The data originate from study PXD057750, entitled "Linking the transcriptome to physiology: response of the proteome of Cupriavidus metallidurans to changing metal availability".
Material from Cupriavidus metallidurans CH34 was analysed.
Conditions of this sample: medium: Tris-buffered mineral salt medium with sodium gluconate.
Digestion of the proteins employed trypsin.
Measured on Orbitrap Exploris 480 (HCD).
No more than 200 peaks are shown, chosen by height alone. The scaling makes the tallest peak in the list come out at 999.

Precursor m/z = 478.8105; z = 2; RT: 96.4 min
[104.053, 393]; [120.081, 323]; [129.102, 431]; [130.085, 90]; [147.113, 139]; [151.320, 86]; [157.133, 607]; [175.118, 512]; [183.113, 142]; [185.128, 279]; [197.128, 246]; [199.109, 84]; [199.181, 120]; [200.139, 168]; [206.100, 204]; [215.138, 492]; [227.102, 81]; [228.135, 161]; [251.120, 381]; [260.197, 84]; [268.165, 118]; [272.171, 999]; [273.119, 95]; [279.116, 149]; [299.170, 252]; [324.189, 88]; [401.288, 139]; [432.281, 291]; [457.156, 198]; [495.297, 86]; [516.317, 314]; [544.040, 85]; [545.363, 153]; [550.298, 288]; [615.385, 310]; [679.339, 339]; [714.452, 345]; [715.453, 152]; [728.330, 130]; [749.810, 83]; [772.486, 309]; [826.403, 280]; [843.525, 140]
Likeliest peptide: LANLLTALK (almost certain, 99%)
Mods: none
Elemental formula: C44H81N11O12
Monoisotopic mass: 955.6066 Da
Matched intensity: 27%
Source protein: Acyl-CoA synthetase (AMP-forming)/AMP-acid ligase II (matB, Q1LJK9)
Protein's organism: Cupriavidus metallidurans
Precursor neutral mass: 955.606 Da
Residues whose order the peaks leave open: T6-A7
Annotated peaks: a2 157.133, y1-H2O 129.102, y7 772.486, y4 432.281, b2 185.128, b3 299.170, y5 545.363, y8 843.525, y1 147.113, y1-NH3 130.085, y2 260.197